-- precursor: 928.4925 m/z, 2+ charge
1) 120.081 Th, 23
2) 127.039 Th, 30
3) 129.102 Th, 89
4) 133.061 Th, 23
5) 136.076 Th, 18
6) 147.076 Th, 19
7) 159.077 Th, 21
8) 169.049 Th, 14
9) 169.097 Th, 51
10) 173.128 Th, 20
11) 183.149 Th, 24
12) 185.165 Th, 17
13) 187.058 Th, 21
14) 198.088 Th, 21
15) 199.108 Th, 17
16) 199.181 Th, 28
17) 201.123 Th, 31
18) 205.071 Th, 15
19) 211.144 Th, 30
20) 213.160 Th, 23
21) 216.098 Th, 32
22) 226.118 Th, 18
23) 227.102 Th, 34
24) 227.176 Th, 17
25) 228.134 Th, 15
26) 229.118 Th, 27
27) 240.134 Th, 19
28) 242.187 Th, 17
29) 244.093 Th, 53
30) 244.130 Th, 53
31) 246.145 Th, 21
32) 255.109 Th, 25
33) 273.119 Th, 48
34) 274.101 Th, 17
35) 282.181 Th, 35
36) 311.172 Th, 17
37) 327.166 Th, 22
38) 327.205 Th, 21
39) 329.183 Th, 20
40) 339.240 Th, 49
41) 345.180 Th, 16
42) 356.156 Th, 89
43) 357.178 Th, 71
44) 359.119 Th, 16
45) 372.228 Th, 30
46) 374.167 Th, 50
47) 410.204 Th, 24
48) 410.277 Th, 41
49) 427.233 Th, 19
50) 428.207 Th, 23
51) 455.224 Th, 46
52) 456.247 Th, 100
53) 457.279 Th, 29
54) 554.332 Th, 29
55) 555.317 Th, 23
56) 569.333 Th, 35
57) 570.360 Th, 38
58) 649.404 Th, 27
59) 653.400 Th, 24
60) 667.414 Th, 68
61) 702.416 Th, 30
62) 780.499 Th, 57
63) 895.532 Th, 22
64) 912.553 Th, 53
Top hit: TGNTVGDADIPIKAGSIIN
Certainty: probable, 90%
PTMs: none
Formula: C79H134N22O29
Share of listed intensity explained: 36%
Bonds covered: 7 of 18
Observed mass: 1854.970 Da
Peptide ends: one end was not made by the enzyme
Order not shown by the fragments: T1-G2, V5-I10, P11-I12, K13-I17
Explained peaks:
133.06	y1
246.15	y2
702.42	y7
912.55	y9
159.08	b2
273.12	b3
374.17	b4
228.13	y2-H2O
229.12	y2-NH3
895.53	y9-NH3
255.11	b3-H2O
356.16	b4-H2O
455.22	b5-H2O
198.09	internal AGS-H2O
216.10	internal AGS
244.09	internal GDA
329.18	internal AGSI
339.24	internal PIK
359.12	internal GDAD
410.28	internal PIKA
554.33	internal PIKAGS

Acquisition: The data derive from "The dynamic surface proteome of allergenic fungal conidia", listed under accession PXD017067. Live conidia washed in ammonium bicarbonate, shaved with trypsin for 5 min, filtered and dried; secreted proteins purified by C4 SPE and digested. Nano-RSLC C18 reversed-phase, Q Exactive Plus/HF, positive mode, Top10 DDA with HCD. Experimental condition: organism: Alternaria alternata; material: resting conidia. The proteins had been digested by trypsin.